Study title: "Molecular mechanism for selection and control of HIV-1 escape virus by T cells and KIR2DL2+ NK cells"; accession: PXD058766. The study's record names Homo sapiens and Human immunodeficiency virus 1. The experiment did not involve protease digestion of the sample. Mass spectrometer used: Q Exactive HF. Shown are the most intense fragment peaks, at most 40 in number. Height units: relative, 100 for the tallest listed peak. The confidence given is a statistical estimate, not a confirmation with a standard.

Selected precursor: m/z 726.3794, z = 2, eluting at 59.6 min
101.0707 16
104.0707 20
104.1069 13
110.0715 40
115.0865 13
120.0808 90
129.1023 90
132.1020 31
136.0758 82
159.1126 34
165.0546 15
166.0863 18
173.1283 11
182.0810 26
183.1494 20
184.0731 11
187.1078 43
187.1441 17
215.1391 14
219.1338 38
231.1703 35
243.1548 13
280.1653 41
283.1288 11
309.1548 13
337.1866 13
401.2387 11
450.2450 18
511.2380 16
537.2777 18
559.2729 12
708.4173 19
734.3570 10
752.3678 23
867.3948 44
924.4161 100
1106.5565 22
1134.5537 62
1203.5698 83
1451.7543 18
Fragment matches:
| m/z | ion |
|---|---|
| 132.1020 | y1 +L |
| 231.1703 | y2 +V |
| 450.2450 | b5 |
| 537.2777 | b6 +S |
| 752.3678 | b8 +SQ |
| 867.3948 | b9 +D |
| 924.4161 | b10 +G |
| 511.2380 | b11++ +P |
| 1134.5537 | b12 +L |
| 734.3570 | b8-H2O |
| 1203.5698 | b13-H2O |
| 115.0865 | a2 |
| 1106.5565 | a12 |
| 1451.7543 | precursor |
| 159.1126 | int(SV-CO) |
| 187.1078 | int(SV) |
| 101.0707 | imm(Q) |
| 110.0715 | imm(H) |
Best hit: AAHGISSQDGPLSVL, 99%
Chemical formula: C62H102N18O22 | Calculated mass: 1450.7416 Da | Error: +1.8 ppm | Share of listed intensity explained: 51% | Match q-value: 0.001 | Organism: Homo sapiens | Residues the ladder does not order: A1-I5, S7-Q8